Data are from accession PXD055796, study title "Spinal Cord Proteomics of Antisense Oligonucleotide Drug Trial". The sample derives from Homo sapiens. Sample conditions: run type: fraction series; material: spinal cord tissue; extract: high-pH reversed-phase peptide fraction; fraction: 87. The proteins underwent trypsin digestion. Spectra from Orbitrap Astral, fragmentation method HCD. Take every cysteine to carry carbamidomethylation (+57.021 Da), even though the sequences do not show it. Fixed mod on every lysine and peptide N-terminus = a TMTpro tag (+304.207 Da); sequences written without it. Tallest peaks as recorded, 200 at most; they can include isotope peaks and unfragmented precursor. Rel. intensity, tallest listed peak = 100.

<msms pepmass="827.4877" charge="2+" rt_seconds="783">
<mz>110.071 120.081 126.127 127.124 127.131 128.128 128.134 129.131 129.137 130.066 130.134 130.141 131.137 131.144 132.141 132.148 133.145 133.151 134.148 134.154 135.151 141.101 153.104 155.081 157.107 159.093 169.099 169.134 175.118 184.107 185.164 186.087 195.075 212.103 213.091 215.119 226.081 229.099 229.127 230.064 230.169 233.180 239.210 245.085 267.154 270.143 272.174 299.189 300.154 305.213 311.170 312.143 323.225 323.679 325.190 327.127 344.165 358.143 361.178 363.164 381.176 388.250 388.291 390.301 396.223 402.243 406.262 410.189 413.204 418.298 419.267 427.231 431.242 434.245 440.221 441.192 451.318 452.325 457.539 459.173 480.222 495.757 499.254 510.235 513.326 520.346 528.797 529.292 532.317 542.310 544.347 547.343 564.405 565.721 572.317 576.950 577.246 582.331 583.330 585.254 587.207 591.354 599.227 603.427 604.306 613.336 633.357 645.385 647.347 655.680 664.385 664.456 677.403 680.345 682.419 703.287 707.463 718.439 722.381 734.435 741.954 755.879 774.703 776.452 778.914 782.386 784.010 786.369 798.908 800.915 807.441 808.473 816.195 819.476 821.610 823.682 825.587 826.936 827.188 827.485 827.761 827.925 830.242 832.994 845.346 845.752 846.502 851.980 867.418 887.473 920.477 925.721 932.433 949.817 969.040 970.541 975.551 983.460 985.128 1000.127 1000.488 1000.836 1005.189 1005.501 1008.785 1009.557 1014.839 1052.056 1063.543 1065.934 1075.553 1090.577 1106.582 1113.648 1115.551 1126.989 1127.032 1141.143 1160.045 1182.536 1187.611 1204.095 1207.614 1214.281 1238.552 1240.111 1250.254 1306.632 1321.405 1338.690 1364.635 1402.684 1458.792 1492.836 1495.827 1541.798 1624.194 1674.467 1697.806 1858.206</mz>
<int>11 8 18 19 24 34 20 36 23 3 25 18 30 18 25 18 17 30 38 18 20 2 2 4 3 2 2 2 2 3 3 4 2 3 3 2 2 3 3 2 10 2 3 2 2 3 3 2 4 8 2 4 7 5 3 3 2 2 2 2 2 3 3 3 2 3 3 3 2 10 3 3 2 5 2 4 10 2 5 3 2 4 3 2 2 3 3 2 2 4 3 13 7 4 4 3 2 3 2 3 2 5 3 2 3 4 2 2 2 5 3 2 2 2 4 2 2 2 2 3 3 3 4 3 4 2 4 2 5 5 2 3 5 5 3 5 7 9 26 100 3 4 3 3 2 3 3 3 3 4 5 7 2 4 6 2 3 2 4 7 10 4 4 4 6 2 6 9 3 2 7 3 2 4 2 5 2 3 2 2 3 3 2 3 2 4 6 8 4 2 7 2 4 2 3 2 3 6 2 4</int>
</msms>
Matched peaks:
451.318	y1
564.405	y2
808.473	y4
418.298	b1
547.343	b2
846.502	b4
975.551	b5
1090.577	b6
396.223	y4-NH3(2+)
390.301	a1
827.485	prec(2+)
159.093	imm. W
305.213	cleaved tag
126.127	reporter ion
127.124	reporter ion
127.131	reporter ion
128.128	reporter ion
128.134	reporter ion
129.131	reporter ion
129.137	reporter ion
130.134	reporter ion
130.141	reporter ion
131.137	reporter ion
131.144	reporter ion
132.141	reporter ion
132.148	reporter ion
133.145	reporter ion
133.151	reporter ion
134.148	reporter ion
134.154	reporter ion
135.151	reporter ion
452.325	y1 M+1
Hits: {"LEIWEDLK": 0.90}
Mods: only the fixed ones
Elemental formula: C65[13C]14H126N12[15N]4O21
Cleavages seen: 6 of 7
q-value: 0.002
Protein match: Peroxisomal biogenesis factor 3 (PEX3, P56589)
Taxon: Homo sapiens
Neutral mass: 1652.961 Da
Stretches of unproven order: I3-W4